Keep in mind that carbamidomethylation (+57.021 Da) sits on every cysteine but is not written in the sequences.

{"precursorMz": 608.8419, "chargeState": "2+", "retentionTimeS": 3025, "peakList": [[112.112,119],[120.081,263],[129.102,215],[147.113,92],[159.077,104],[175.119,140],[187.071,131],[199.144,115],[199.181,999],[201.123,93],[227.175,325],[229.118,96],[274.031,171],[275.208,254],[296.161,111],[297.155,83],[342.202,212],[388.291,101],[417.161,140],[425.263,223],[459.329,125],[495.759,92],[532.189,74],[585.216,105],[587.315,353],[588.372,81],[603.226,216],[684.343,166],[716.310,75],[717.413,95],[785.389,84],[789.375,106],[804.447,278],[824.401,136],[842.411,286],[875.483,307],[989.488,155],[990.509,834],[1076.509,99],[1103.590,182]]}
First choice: LLDASEEAIKK - 0.99
Modifications: none; Theoretical neutral mass: 1215.6711 Da; Mass error: -1.5 ppm; Bond coverage: 10 of 10; Protein's organism: Homo sapiens
Fragment matches:
- 147.113: y(1) +K
- 275.208: y(2) +K
- 388.291: y(3) +I
- 459.329: y(4) +A
- 588.372: y(5) +E
- 717.413: y(6) +E
- 804.447: y(7) +S
- 875.483: y(8) +A
- 990.509: y(9) +D
- 495.759: y(9)²⁺
- 1103.590: y(10) +L
- 227.175: b(2) +LL
- 342.202: b(3) +D
- 129.102: y(1)-H2O
- 199.181: a(2)
- 159.077: internal-AS
- 187.071: internal-DA
- 201.123: internal-LD-CO
- 229.118: internal-LD
- 417.161: internal-ASEE

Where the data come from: The sample material stems from Homo sapiens. Recorded for this sample: clinical group: histologically normal; time: adult; material: urinary bladder; extract: basic reversed-phase peptide fractionation; method: basic reversed-phase fractionation, LTQ Orbitrap Elite; fraction: 01. Fragmentation was done with HCD.